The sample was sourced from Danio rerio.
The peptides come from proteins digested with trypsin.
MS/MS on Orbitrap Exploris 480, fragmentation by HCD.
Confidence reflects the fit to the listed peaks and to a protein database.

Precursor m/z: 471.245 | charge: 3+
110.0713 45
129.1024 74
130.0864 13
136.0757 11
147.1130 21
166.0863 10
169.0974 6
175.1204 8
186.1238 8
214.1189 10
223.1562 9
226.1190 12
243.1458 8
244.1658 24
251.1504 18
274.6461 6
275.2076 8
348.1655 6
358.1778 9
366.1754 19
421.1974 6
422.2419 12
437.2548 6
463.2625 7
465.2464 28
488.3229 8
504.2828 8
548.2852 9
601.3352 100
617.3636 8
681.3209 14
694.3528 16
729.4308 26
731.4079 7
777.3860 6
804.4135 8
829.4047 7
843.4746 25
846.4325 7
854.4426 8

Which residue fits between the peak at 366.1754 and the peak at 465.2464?
The distance between the peaks is 99.0710, which fits the residue mass of valine (V), 99.0684.

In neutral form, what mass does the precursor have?
(m/z − 1.00728) × 3 = 1410.713 Da.

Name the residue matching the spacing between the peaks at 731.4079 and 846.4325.
Taking the difference yields 115.0246, in agreement with aspartate (D), residue mass 115.0269.

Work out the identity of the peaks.
imm H 110.0713
y1-H2O 129.1024
y1-NH3 130.0864
y1 147.1130
a2 223.1562
b2 251.1504
b5-H2O^2 274.6461
y2 275.2076
b3-H2O 348.1655
b3 366.1754
a4 437.2548
b4 465.2464
y4 488.3229
b5-H2O 548.2852
y5 617.3636
b6 681.3209
y6 731.4079
y7-NH3 829.4047
y7 846.4325

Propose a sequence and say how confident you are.
HLDVTDNENVKK 0.99

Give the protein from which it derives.
Dehydrogenase/reductase SDR family member 9 (dhrs9, Q6PBR3), residues 81 to 92.

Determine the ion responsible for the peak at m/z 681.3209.
At m/z 681.3209 the ion is b6, which denotes the first 6 residues (HLDVTD), charge 1+.